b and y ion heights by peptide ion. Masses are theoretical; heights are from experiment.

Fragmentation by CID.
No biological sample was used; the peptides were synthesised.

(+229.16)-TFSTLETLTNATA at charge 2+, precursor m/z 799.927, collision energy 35
376.183 17 y4
477.230 33 y5
478.286 17 b2
565.318 8 b3
590.314 8 y6
666.366 8 b4
691.362 33 y7
779.450 58 b5
820.405 17 y8
908.493 58 b6
1009.540 33 b7
1121.568 17 y11
1122.624 100 b8
1223.672 42 b9
1337.715 8 b10
1408.752 8 b11

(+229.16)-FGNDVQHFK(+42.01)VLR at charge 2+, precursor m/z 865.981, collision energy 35
288.203 1 y2
377.239 13 b1
387.271 3 y3
434.260 7 b2
514.262 6 b7++
548.303 9 b3
557.377 8 y4
587.796 9 b8++
592.333 2 y9++
663.330 100 b4
672.849 55 b9++
677.865 3 y11++
704.445 14 y5
722.383 32 b10++
762.398 14 b5
778.925 14 b11++
841.504 22 y6
890.457 21 b6
969.563 18 y7
1027.516 14 b7
1068.631 84 y8
1174.584 9 b8
1183.658 10 y9
1297.701 7 y10
1344.690 7 b9
1354.723 25 y11
1443.758 5 b10
1556.842 13 b11

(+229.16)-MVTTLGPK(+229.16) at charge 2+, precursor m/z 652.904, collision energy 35
361.211 51 b1
376.276 23 y1
460.279 45 b2
472.803 3 y7++
473.328 54 y2
530.350 100 y3
561.327 29 b3
643.434 37 y4
662.374 30 b4
744.482 33 y5
775.459 44 b5
832.480 42 b6
845.529 65 y6
929.533 1 b7
944.598 41 y7

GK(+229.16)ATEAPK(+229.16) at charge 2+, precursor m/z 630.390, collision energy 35
358.711 8 b5++
376.276 42 y1
387.732 8 y5++
415.287 21 b2
473.328 88 y2
486.324 29 b3
544.366 100 y3
587.371 46 b4
601.879 88 y7++
673.408 21 y4
716.414 67 b5
774.456 21 y5
787.451 58 b6
845.493 21 y6
884.504 12 b7

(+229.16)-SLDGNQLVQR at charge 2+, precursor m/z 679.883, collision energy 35
303.178 2 y2
317.202 8 b1
402.246 6 y3
430.286 8 b2
465.244 3 y8++
515.330 3 y4
545.313 88 b3
602.335 4 b4
643.389 4 y5
716.378 4 b5
757.432 5 y6
814.453 100 y7
844.436 11 b6
929.480 15 y8
957.520 13 b7
1042.564 7 y9
1056.589 14 b8
1184.647 12 b9

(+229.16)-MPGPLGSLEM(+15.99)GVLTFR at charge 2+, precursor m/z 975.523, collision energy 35
322.187 2 y2
361.211 63 b1
423.235 7 y3
458.263 4 b2
515.285 8 b3
536.319 10 y4
612.338 1 b4
635.388 6 y5
692.409 13 y6
718.384 11 y13++
725.422 12 b5
782.443 6 b6
795.421 100 y15++
839.444 18 y7
869.475 7 b7
982.559 5 b8
1081.571 6 y9
1111.602 24 b9
1168.603 7 y10
1225.625 19 y11
1258.637 4 b10
1315.659 6 b11
1338.709 2 y12
1414.727 6 b12
1435.761 6 y13
1492.783 5 y14
1527.811 12 b13
1589.836 80 y15
1628.859 1 b14
1775.927 2 b15

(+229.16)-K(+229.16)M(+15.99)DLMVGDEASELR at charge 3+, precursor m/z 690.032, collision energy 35
288.203 60 y2
425.249 100 b3++
481.791 20 b4++
547.311 40 b5++
575.315 40 y5
596.845 60 b6++
625.356 20 b7++
667.816 20 y12++
682.870 20 b8++
704.357 60 y6
747.391 20 b9++
782.909 20 b10++
826.425 20 b11++
876.406 60 y8
890.947 100 b12++
947.489 40 b13++
975.474 40 y9
1219.599 60 y11

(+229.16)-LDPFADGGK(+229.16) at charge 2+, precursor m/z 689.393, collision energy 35
343.254 9 b1
376.276 3 y1
433.297 2 y2
458.281 100 b2
490.319 48 y3
605.346 7 y4
676.383 4 y5
702.402 2 b4
773.440 3 b5
823.451 2 y6
888.466 33 b6
920.504 97 y7
1002.509 1 b8
1035.531 7 y8

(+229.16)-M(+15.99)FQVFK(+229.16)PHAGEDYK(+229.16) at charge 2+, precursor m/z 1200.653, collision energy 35
539.339 36 y2
840.430 18 y5
911.467 9 y6
1145.579 100 y8
1255.727 45 b6
1502.837 18 y9
1649.905 18 y10
1861.967 27 b12

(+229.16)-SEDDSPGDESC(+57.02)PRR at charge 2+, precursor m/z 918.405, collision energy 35
428.273 1 y3
446.245 5 b2
537.243 4 y9++
561.272 41 b3
580.759 18 y10++
675.336 15 y5
676.299 100 b4
695.786 5 y12++
760.308 2 y13++
763.331 6 b5
804.378 48 y6
831.349 21 b13++
860.383 5 b6
976.427 7 y8
1032.432 54 b8
1073.479 4 y9
1160.511 49 y10
1161.474 21 b9
1275.538 18 y11
1390.565 3 y12
1408.537 2 b11
1661.691 5 b13

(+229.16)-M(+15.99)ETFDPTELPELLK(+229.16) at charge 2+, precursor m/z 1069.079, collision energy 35
376.276 9 y1
377.206 2 b1
489.360 4 y2
506.248 1 b2
602.444 9 y3
607.296 2 b3
754.364 5 b4
828.539 29 y5
869.391 55 b5
941.623 12 y6
1171.714 1 y8
1196.534 8 b8
1268.766 100 y9
1309.618 10 b9
1383.793 9 y10
1530.862 3 y11
1535.714 2 b11
1631.909 4 y12
1648.798 2 b12
1760.952 1 y13
1761.882 3 b13

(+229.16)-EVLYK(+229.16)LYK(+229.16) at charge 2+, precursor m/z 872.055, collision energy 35
359.213 38 b1
376.276 40 y1
458.281 41 b2
505.344 9 y4++
539.339 54 y2
546.347 14 b5++
571.365 48 b3
586.876 22 y5++
602.889 27 b6++
643.418 28 y6++
652.423 57 y3
684.421 39 b7++
692.952 100 y7++
734.429 24 b4
1009.681 53 y4
1091.687 58 b5
1172.744 58 y5
1204.771 46 b6
1285.828 42 y6
1367.834 37 b7
1384.897 39 y7

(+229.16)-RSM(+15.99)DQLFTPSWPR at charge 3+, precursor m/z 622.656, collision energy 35
321.672 9 y5++
368.186 100 b4++
432.216 18 b5++
458.251 9 y3
473.303 18 b2
488.758 18 b6++
545.283 18 y4
562.292 27 b7++
566.301 9 y9++
612.816 45 b8++
642.336 64 y5
704.858 18 b10++
743.383 36 y6
797.898 9 b11++
846.424 36 b12++
890.452 36 y7
1003.536 9 y8
1131.595 73 y9

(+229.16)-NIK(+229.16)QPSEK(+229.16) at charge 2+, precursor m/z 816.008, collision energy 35
344.213 16 b1
345.205 3 y4++
376.276 33 y1
457.297 14 b2
471.810 5 b4++
505.318 9 y2
520.337 1 b5++
563.853 4 b6++
587.863 11 y6++
592.350 9 y3
628.374 13 b7++
644.405 11 y7++
689.403 100 y4
817.462 1 y5
942.614 76 b4
1039.666 1 b5
1126.698 5 b6
1174.720 23 y6
1255.741 25 b7
1287.804 9 y7